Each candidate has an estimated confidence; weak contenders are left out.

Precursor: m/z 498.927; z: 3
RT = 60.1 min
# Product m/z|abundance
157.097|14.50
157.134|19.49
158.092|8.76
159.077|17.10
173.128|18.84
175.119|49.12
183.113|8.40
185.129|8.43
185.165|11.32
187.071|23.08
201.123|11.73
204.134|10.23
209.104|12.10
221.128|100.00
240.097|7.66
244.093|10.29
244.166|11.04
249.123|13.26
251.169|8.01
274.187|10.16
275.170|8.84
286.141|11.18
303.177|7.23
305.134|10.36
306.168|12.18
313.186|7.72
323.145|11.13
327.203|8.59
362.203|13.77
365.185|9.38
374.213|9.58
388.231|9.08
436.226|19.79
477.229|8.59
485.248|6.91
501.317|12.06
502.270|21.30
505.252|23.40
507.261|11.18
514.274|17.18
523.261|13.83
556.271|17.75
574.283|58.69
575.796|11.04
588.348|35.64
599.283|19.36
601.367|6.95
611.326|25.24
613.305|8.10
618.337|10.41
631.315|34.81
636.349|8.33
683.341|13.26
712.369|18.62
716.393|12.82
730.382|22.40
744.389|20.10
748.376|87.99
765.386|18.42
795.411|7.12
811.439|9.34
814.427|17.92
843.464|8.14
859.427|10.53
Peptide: HANLSLEVEQAQR, probability 0.99
Formula: C62H103N21O22; Bond coverage: 11 of 12; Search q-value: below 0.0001; Precursor neutral mass: 1493.759 Da; Stretches of unproven order: H1-A2
Matched peaks: [(158.092, "y1-NH3"), (175.119, "y1"), (209.104, "b2"), (303.177, "y2"), (305.134, "b3-H2O"), (323.145, "b3"), (374.213, "y3"), (436.226, "b4"), (485.248, "y4-NH3"), (502.270, "y4"), (505.252, "b5-H2O"), (523.261, "b5"), (613.305, "y5-H2O"), (618.337, "b6-H2O"), (631.315, "y5"), (636.349, "b6"), (712.369, "y6-H2O"), (730.382, "y6"), (765.386, "b7"), (859.427, "y7")]
Apparently also in the isolation window: TFC[+57.0215]SLNVR (2+), giving b2 249.123, y2 274.187, y3 388.231, y4 501.317, y5 588.348, y6 748.376

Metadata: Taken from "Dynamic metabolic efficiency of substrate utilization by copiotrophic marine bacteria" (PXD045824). Species in the dataset: Alteromonas macleodii and Ruegeria pomeroyi DSS-3. Sample details: strain: DSS-3; material: cells; medium: glucose + acetate. Proteins were cut into peptides with trypsin. The mass spectrometer used for acquisition was Orbitrap Fusion.